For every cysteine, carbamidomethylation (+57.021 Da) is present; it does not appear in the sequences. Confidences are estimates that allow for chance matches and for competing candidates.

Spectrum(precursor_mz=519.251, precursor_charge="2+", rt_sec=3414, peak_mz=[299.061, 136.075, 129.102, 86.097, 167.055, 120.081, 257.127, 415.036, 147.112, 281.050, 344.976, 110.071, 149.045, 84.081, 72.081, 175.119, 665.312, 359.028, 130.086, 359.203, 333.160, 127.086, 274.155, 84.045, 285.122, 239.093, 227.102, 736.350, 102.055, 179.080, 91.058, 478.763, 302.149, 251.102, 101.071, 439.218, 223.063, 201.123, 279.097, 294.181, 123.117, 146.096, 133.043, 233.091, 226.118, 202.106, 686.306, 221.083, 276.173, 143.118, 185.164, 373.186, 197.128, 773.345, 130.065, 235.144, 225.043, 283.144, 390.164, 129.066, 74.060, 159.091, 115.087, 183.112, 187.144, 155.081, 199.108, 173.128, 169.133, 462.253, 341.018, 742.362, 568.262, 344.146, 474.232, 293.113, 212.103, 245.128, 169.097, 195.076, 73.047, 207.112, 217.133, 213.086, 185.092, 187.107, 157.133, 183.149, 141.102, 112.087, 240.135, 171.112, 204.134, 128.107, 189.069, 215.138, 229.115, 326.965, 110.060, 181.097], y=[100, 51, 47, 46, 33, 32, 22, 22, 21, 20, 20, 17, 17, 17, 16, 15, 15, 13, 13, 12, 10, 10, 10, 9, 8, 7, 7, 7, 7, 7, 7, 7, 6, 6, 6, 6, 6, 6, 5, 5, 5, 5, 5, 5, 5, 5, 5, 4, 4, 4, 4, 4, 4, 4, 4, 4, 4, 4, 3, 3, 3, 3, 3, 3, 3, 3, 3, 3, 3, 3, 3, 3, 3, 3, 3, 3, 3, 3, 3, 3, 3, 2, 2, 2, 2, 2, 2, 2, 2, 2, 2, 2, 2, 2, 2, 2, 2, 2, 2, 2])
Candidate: [Delta:H(2)C(2)]-QFAPEYEK
Est. probability: 70%
Observed mass: 1036.487 Da
Fragment annotation:
* 136.075 = Imm-Y
* 129.102 = y(1)-H2O
* 120.081 = Imm-F
* 147.112 = y(1)
* 84.081 = Imm-K-NH3
* 665.312 = y(5)
* 130.086 = y(1)-NH3
* 333.160 = y(5)++
* 127.086 = a(1)
* 274.155 = a(2)
* 84.045 = Imm-E-H2O
* 285.122 = b(2)-NH3
* 736.350 = y(6)
* 102.055 = Imm-E
* 302.149 = b(2)
* 101.071 = Imm-Q
* 439.218 = y(3)
* 373.186 = b(3)
* 390.164 = internal PEY
* 155.081 = b(1)
* 568.262 = y(4)

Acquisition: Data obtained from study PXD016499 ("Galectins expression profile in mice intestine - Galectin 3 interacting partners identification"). The sample was sourced from Mus musculus. Experimental condition: strain: C57BL/6; material: jejunum enterocytes. Protease used: trypsin. Fragmentation: HCD.